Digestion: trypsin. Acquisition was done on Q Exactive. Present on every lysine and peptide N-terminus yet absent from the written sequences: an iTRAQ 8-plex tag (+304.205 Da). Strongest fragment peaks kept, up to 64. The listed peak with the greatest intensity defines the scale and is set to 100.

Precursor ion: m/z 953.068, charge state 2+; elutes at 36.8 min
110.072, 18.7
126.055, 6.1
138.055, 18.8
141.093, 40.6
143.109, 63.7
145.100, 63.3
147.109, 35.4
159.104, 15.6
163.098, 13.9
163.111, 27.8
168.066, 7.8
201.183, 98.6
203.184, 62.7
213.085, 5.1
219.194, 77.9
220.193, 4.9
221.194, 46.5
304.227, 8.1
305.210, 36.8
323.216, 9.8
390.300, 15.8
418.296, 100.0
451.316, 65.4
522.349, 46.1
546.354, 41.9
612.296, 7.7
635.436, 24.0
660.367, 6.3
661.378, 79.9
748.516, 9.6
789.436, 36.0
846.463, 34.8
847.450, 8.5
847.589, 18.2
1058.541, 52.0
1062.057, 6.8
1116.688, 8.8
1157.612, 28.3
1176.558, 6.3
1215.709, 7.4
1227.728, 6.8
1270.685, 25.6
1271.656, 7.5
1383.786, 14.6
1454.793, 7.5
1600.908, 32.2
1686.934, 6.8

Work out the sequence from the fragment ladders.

The precursor at m/z 953.068, charge 2+, has a neutral mass of 1904.121 Da.

Start at 19.018 (water plus a proton) and follow the y series from the C-terminus:
y1 451.316: +432.298 = K(+304.21)
y2 522.349: +71.033 = A
y3 635.436: +113.087 = L/I
y4 748.516: +113.080 = L/I
y5 847.589: +99.073 = V
y? 1116.688: +269.099 = a gap (residues unknown)
Interval from the last y ion to the full peptide (MH+): 788.44 = a gap (residues unknown)

Beginning at a proton (1.007), read the b ions from the N-terminus:
b1 418.296: +417.289 = L/I with the terminal +304.21
b2 546.354: +128.058 = Q
b3 661.378: +115.024 = D
b4 789.436: +128.058 = Q
b5 846.463: +57.027 = G
b7 1058.541: +212.078 = a gap that could be D + P
b8 1157.612: +99.071 = V
b9 1270.685: +113.073 = L/I
b10 1383.786: +113.101 = L/I
Remaining mass between the last b ion and MH+ - H2O: 503.33 = a gap that could be A + K(+304.21)

What the steps support is LQDQG<212.078>VLLAK; they leave the rest open. Leu and Ile weigh the same, so both are written L.

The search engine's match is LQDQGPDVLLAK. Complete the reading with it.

212.078 Da is PD, whose residues add up to 212.080.
Its calculated mass is 1904.119 Da, and the precursor gives 1904.121.

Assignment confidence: confident, 99%
Assigned peaks:
mz,ion
451.316,y1
522.349,y2
635.436,y3
748.516,y4
847.589,y5
1116.688,y8
418.296,b1
546.354,b2
661.378,b3
789.436,b4
846.463,b5
1058.541,b7
1157.612,b8
1270.685,b9
1383.786,b10
1454.793,b11
1227.728,y9-NH3
390.300,a1
213.085,internal-PD
305.210,tag ion